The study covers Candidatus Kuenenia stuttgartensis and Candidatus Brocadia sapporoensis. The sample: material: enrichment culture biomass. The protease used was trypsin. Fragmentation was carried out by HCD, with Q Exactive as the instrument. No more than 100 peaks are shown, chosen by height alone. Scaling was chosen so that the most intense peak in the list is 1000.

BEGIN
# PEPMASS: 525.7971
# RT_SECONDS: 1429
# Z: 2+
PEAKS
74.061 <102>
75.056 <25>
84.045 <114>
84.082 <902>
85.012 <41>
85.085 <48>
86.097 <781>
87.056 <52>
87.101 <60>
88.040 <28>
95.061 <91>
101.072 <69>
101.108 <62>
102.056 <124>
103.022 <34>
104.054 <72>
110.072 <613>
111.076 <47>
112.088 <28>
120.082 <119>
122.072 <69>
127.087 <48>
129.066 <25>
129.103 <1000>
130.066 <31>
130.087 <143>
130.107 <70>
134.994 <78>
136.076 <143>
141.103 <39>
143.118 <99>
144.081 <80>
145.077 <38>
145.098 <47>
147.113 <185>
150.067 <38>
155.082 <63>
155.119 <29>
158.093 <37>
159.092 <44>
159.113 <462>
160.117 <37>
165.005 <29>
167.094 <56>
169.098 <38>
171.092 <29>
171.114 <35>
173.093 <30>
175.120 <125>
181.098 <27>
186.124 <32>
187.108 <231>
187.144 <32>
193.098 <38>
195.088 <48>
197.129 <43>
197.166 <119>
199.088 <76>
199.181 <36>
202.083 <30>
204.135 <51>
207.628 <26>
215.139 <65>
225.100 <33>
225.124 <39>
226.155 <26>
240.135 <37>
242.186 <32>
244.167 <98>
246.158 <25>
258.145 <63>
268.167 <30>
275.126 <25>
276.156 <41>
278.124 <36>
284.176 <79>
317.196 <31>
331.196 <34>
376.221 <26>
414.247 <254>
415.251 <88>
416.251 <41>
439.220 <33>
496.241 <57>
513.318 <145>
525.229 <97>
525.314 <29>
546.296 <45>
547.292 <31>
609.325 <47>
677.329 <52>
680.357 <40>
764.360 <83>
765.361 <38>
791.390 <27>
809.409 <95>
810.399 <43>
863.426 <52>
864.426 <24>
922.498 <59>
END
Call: KIEALGYEK (confidence 0.99)
Formula: C48H79N11O15
Explained intensity: 44%
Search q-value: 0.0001
Observed mass: 1049.580 Da
Order not fixed by the main ion series: none
Annotated peaks: y1 = 147.113 | y2 = 276.156 | y3 = 439.220 | y4 = 496.241 | y5 = 609.325 | y6 = 680.357 | y7 = 809.409 | y8 = 922.498 | b2 = 242.186 | y1-H2O = 129.103 | y1-NH3 = 130.087 | y2-H2O = 258.145 | y7-H2O = 791.390 | a1 = 101.108 | immonium E-H2O = 84.045 | immonium K-NH3 = 84.082 | immonium L/I = 86.097 | immonium E = 102.056 | immonium Y = 136.076 | immonium K-NH3 M+1 = 85.085 | immonium L/I M+1 = 87.101 | y1-H2O M+1 = 130.107